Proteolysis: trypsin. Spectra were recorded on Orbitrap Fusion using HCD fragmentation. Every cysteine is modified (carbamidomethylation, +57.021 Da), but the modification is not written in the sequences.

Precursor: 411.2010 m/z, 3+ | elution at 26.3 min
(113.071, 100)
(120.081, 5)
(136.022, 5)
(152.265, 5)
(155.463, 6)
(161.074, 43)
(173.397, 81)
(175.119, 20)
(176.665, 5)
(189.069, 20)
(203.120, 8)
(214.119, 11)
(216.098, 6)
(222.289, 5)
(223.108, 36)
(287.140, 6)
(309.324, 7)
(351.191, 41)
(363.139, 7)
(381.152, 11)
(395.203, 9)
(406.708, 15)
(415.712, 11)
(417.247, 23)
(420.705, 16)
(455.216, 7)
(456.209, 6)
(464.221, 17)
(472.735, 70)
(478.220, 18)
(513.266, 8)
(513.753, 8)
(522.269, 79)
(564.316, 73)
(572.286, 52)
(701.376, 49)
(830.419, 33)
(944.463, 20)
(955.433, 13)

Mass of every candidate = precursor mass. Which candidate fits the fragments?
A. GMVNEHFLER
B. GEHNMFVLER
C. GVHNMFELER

The answer is A, GMVNEHFLER. Matches among the b and y ions: 11 for A, 2 for B and 2 for C.

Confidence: 99%
Marked peaks:
y8++ 522.27
y4+ 564.32
y7++ 472.74
y5+ 701.38
a2+ 161.07
y5++ 351.19
y6+ 830.42
y3+ 417.25
y1+ 175.12
y7+ 944.46
b2+ 189.07
y7-NH3++ 464.22
y6-H2O++ 406.71
NEH internal 381.15
VN internal 214.12
y6++ 415.71
y8-H2O++ 513.27
y8-NH3++ 513.75
NEH-H2O internal 363.14
b8-NH3++ 456.21
F immonium 120.08